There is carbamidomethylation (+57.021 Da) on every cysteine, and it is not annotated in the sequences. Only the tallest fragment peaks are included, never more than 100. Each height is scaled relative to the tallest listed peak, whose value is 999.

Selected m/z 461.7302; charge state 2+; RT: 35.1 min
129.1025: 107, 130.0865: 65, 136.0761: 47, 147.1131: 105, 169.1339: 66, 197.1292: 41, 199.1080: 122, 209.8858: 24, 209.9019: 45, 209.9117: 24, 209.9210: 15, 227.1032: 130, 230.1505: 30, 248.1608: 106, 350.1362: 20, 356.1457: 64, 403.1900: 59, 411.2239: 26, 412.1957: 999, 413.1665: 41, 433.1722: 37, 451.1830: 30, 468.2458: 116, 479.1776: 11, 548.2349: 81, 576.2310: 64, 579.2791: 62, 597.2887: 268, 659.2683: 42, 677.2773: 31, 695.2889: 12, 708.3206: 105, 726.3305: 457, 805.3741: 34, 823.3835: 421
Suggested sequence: VPEQ(+0.98)GYTK [99%]
Modified residues: deamidation on Q4 | Monoisotopic mass: 921.4444 Da | Precursor mass error: +1.6 ppm | Backbone bonds with an ion: 7 of 7
Identified fragments: 147.11 -> y1; 248.16 -> y2; 411.22 -> y3; 468.25 -> y4; 597.29 -> y5; 726.33 -> y6; 823.38 -> y7; 412.20 -> y7 2+; 197.13 -> b2; 129.10 -> y1-H2O; 130.09 -> y1-NH3; 230.15 -> y2-H2O; 579.28 -> y5-H2O; 708.32 -> y6-H2O; 805.37 -> y7-H2O; 403.19 -> y7-H2O 2+; 169.13 -> a2; 199.11 -> internal PE-CO; 227.10 -> internal PE; 350.14 -> internal Q(+0.98)GY; 356.15 -> internal PEQ(+0.98); 413.17 -> internal PEQ(+0.98)G; 451.18 -> internal Q(+0.98)GYT; 479.18 -> internal EQ(+0.98)GY; 576.23 -> internal PEQ(+0.98)GY; 677.28 -> internal PEQ(+0.98)GYT; 136.08 -> immonium Y

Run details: This sample is of Homo sapiens origin. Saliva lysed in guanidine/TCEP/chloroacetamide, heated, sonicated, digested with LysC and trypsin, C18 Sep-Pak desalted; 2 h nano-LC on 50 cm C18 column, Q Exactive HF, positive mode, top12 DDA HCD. Sample conditions: material: stimulated saliva; extract: LysC and trypsin digest; method: nano-LC C18 reversed phase, Q Exactive HF, top12 DDA HCD. Peptides were generated by digestion with trypsin. Ions fragmented via HCD.